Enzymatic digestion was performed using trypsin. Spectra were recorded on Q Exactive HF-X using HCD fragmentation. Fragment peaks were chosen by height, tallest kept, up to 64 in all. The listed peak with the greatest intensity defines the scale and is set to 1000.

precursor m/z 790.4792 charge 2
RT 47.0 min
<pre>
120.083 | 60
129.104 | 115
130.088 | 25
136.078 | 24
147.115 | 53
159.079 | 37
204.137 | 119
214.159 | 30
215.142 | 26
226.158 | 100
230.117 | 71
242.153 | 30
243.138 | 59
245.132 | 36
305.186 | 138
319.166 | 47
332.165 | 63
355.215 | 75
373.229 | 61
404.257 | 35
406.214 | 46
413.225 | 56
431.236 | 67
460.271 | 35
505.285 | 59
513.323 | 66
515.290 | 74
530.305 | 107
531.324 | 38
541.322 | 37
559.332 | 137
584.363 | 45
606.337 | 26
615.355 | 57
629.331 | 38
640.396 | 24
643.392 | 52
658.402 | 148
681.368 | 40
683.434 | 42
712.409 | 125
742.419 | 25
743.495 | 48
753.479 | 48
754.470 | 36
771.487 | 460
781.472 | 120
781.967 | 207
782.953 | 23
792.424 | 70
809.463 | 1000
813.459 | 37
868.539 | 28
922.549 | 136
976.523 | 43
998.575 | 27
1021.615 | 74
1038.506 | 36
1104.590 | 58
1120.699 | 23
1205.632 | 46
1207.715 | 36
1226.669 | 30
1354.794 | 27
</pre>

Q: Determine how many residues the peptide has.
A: 15 residues.

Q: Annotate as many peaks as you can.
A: 120.08 imm F; 129.10 y(1)-H2O; 130.09 y(1)-NH3; 147.12 y(1); 159.08 internal TG; 204.14 y(2); 226.16 b(2); 245.13 internal PF; 305.19 y(3); 332.17 internal PFS; 355.22 b(3)-H2O; 373.23 b(3); 404.26 y(4); 406.21 internal PPPN; 431.24 internal PFSV; 505.29 internal PPPNV; 530.31 internal PFSVV; 541.32 b(5)-H2O; 559.33 b(5); 606.34 internal PPPNVT; 615.36 y(6); 640.40 b(6)-H2O; 643.39 internal PFSVVI; 658.40 b(6); 712.41 y(7); 743.50 a(7); 753.48 b(7)-H2O; 771.49 b(7); 781.47 precursor-H2O++; 781.97 precursor-NH3++; 809.46 y(8); 868.54 b(8); 922.55 y(9); 1021.62 y(10); 1207.72 y(12); 1354.79 y(13)

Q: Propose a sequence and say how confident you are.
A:
#1 KPFSVVIPPPNVTGK (firm)
Looks chimeric with: QLLNNSEVVAPQIR, charge 2, m/z 790.95; its peaks: 242.15 b(2); 513.32 y(4); 584.36 y(5); 683.43 y(6); 998.58 y(9); 1226.67 y(11)